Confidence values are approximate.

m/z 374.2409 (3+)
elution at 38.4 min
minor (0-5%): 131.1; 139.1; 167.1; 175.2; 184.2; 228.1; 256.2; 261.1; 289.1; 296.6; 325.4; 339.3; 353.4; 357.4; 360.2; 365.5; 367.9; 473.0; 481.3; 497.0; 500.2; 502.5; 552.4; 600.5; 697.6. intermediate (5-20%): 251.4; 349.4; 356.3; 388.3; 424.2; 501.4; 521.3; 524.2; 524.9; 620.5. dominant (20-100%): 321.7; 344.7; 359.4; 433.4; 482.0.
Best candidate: [+57.0215]-TPPAPVLLKK
Confidence in the match: 0.90
PTMs: carbamidomethylation on the N-terminus
Calculated mass: 1119.7016 Da
Backbone bonds with an ion: 7 of 9
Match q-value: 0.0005
Protein match: Large ribosomal subunit protein uL11 (rplK, P0A0F1)
Taxon: Staphylococcus aureus
Neutral mass: 1119.701 Da
Order not shown by the fragments: L8-K10
Assigned peaks:
y(3) 388.3
y(4) 501.4
y(5) 600.5
y(6) 697.6
y(6) 2+ 349.4
y(8) 2+ 433.4
y(9) 2+ 482.0
y(9) 3+ 321.7
b(2) 256.2
b(3) 353.4
b(4) 424.2
b(5) 521.3
b(5) 2+ 261.1
b(6) 620.5
a(1) 131.1
y(4) iso1 502.5

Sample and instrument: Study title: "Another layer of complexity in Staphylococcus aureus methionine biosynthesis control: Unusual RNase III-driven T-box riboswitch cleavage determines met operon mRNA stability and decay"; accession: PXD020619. Sample species: Staphylococcus aureus subsp. aureus str. Newman. Conditions of this sample: strain: Newman; material: cells; medium: chemically defined medium without methionine; treatment: methionine addition after methionine deprivation; dose: 10 mM methionine; time: 60 min after methionine addition; method: Orbitrap Elite, label-free. The protein sample was treated with trypsin for digestion. Fragmentation technique: CID. Fragments were measured at unit resolution, so match them within 0.5 m/z.